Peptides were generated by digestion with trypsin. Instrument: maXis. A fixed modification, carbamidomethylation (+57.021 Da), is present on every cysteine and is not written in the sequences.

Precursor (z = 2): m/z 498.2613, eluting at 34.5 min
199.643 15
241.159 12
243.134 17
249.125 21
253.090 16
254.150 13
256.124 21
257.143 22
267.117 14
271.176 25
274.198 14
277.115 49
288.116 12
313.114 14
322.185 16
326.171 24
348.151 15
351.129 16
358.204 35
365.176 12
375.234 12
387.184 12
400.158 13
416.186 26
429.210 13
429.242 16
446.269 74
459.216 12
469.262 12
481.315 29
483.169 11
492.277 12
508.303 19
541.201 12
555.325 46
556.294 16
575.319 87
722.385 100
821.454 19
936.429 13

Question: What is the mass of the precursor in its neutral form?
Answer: 994.508 Da, where the mass equals 2 times (m/z − 1.00728).

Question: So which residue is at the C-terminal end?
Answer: R = arginine.

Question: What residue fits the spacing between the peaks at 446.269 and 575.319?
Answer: Gap 129.050: glutamate (E), residue mass 129.043.

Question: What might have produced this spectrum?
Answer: SSVFEASLR (firm)

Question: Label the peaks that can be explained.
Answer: 256.124 [b3-H2O], 271.176 [y2-NH3], 358.204 [y3-NH3], 375.234 [y3], 429.242 [y4-NH3], 446.269 [y4], 575.319 [y5], 722.385 [y6], 821.454 [y7]

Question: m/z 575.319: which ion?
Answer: What appears at m/z 575.319 is y5, namely the last 5 residues (EASLR), charge 1+.

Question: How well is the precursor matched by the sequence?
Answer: With a calculated m/z of 498.2615, the error comes to -0.3 ppm.

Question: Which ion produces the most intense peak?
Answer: That's y6 at m/z 722.385, in other words the last 6 residues (FEASLR), charge 1+.

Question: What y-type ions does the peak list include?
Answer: y3, y4, y5, y6 and y7.